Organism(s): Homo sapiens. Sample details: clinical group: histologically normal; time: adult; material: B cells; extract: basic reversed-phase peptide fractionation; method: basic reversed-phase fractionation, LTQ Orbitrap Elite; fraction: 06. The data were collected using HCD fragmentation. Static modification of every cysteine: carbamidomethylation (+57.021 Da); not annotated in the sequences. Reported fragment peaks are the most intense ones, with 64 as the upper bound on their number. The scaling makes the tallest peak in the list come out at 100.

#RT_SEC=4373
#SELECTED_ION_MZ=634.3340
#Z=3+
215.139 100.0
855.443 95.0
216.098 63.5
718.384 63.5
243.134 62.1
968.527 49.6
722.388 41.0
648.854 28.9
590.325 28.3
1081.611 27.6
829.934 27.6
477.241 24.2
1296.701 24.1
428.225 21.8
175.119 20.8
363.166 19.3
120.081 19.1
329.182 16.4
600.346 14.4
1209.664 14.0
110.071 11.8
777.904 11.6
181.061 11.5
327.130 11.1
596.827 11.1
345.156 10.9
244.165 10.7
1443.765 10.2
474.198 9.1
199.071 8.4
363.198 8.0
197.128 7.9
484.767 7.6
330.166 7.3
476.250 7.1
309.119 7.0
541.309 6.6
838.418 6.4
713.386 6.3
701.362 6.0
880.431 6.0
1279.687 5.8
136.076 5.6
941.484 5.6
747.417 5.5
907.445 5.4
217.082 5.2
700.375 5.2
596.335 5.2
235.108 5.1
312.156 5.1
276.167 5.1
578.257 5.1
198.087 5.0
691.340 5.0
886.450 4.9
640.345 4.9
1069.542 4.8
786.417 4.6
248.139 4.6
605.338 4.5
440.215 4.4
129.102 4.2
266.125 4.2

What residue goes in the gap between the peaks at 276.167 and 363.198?
The gap comes to 87.031. The residue that fits is serine (S), residue mass 87.032.

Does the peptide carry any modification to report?
None to report.

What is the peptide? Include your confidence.
LESQFSQLLHQINSTR 99%

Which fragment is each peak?
175.119 y1
276.167 y2
363.198 y3
477.241 y4
590.325 y5
718.384 y6
855.443 y7
428.225 y7(2+)
968.527 y8
484.767 y8(2+)
1081.611 y9
541.309 y9(2+)
1209.664 y10
605.338 y10(2+)
1296.701 y11
648.854 y11(2+)
1443.765 y12
722.388 y12(2+)
786.417 y13(2+)
829.934 y14(2+)
243.134 b2
330.166 b3
700.375 y6-H2O
701.362 y6-NH3
838.418 y7-NH3
476.250 y8-NH3(2+)
596.335 y10-H2O(2+)
596.827 y10-NH3(2+)
640.345 y11-NH3(2+)
713.386 y12-H2O(2+)
777.904 y13-NH3(2+)
312.156 b3-H2O
440.215 b4-H2O
215.139 a2
198.087 int(SQ-H2O)
199.071 int(ES-H2O)
216.098 int(SQ)
217.082 int(ES)
235.108 int(FS)
266.125 int(HQ)
329.182 int(SQL)
345.156 int(SQF-H2O)
363.166 int(SQF)
110.071 imm. H
120.081 imm. F
Looks chimeric with: AWEHSVGIICFPSLQR [z=3] - y5 600.346, y6 747.417, b8 880.431, y7 907.445